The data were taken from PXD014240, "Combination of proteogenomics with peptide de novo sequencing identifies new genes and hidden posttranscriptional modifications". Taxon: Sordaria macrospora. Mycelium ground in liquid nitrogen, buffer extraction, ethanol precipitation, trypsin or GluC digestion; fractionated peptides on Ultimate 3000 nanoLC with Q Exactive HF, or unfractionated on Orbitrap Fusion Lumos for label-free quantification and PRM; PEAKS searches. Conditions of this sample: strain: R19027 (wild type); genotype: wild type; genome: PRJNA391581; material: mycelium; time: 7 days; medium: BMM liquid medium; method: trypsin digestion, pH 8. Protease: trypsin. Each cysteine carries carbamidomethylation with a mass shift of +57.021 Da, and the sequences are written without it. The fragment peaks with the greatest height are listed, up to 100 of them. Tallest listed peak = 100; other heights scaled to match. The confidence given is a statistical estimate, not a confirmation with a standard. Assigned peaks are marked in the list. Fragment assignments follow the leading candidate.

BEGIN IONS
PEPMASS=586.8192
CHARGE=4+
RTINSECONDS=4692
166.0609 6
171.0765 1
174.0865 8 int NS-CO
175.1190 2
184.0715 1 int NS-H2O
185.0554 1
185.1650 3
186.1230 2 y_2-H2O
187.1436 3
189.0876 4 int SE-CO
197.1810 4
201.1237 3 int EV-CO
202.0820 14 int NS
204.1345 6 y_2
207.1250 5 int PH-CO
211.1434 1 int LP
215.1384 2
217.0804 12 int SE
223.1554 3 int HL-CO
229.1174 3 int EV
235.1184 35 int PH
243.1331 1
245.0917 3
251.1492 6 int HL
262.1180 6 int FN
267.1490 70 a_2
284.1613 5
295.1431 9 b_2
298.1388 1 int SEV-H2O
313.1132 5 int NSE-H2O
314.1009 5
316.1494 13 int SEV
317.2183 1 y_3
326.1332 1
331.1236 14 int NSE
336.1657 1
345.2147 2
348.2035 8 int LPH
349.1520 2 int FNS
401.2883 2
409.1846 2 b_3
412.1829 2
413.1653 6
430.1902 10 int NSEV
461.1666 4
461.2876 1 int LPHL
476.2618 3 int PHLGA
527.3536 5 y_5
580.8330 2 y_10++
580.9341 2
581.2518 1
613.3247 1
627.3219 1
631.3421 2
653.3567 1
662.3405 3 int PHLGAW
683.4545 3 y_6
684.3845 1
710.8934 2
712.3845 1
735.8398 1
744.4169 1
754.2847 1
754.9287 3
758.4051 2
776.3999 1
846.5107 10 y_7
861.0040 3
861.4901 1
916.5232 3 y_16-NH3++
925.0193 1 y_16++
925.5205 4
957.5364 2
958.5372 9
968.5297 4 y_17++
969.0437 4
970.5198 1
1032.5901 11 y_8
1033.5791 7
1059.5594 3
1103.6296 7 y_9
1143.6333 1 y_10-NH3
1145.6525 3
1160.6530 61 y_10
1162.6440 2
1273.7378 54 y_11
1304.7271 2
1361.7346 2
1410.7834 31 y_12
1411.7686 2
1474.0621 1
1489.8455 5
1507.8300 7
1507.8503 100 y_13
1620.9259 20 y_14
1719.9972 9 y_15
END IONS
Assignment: FFNSEVLPHLGAWYRPLLGK (99%)
Chemical formula: C114H166N28O26 | Share of listed intensity explained: 81% | Cleavages seen: 16 of 19 | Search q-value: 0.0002 | Source protein: Uncharacterized protein (SMACR_02671, A0A8S9A356) | Residues: 99-118 | Species: Sordaria macrospora | Measured neutral mass: 2343.248 Da | Peptide ends: one end was not made by the enzyme